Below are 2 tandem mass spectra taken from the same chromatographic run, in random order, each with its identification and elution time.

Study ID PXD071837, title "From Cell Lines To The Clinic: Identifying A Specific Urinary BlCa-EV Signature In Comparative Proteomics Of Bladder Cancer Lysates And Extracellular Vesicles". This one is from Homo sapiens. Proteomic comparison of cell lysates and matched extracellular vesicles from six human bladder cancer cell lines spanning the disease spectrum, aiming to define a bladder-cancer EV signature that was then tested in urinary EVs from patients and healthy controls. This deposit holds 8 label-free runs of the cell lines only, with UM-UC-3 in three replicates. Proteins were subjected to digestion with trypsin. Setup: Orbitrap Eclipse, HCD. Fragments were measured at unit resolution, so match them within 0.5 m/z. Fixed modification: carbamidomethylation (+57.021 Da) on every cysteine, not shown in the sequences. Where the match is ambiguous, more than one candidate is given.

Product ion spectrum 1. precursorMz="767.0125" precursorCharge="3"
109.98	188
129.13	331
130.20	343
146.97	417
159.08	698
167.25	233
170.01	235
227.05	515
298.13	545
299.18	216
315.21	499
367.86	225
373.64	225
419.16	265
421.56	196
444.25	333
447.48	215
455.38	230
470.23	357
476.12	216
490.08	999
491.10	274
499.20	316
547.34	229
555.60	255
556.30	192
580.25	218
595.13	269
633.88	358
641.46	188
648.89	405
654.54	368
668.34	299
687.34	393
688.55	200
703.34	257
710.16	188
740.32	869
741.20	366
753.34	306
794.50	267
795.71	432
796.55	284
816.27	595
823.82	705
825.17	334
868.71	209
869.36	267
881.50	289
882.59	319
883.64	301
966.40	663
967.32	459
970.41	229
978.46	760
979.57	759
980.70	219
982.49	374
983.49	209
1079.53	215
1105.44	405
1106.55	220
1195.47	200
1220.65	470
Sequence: YRMECPEIDCEEGWALLK 0.99
Peak annotations: {"740.32": "b5", "159.08": "imm W", "966.40": "b7", "816.27": "y7", "1220.65": "y10", "967.32": "b7+i", "146.97": "y1", "1105.44": "y9", "687.34": "y6", "741.20": "b5+i", "444.25": "y4", "129.13": "y1-H2O", "419.16": "b6^2", "1106.55": "y9+i", "580.25": "b4", "1079.53": "b8"}
RT (min): 100.4

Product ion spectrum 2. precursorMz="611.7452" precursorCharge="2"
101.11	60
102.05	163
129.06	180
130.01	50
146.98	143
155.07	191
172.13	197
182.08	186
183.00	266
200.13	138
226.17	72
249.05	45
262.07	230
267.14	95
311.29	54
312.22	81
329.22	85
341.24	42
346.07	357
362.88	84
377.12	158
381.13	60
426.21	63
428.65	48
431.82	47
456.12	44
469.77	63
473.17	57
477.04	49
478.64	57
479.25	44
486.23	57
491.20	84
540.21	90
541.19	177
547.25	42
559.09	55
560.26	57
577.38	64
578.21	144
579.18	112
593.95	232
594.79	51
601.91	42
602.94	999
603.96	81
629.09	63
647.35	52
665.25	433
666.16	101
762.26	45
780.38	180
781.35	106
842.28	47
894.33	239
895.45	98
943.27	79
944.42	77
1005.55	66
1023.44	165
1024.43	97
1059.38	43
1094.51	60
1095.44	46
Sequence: QAENDSSNDDK 0.99
Peak annotations: {"602.94": "prec-H2O^2", "665.25": "y6", "183.00": "b2-NH3", "894.33": "y8", "262.07": "y2", "172.13": "a2", "182.08": "b2-H2O", "780.38": "y7", "129.06": "y1-H2O", "541.19": "b5-NH3", "1023.44": "y9", "377.12": "y3", "578.21": "y5", "146.98": "y1", "200.13": "b2", "781.35": "y7+i", "666.16": "y6+i", "895.45": "y8+i", "1024.43": "y9+i", "540.21": "b5-H2O", "329.22": "b3", "491.20": "y4", "312.22": "b3-NH3", "943.27": "b9-H2O", "426.21": "b4-NH3", "101.11": "a1", "1094.51": "y10", "560.26": "y5-H2O", "473.17": "y4-H2O", "647.35": "y6-H2O", "1095.44": "y10+i", "762.26": "y7-H2O", "1059.38": "b10-NH3"}
RT (min): 5.1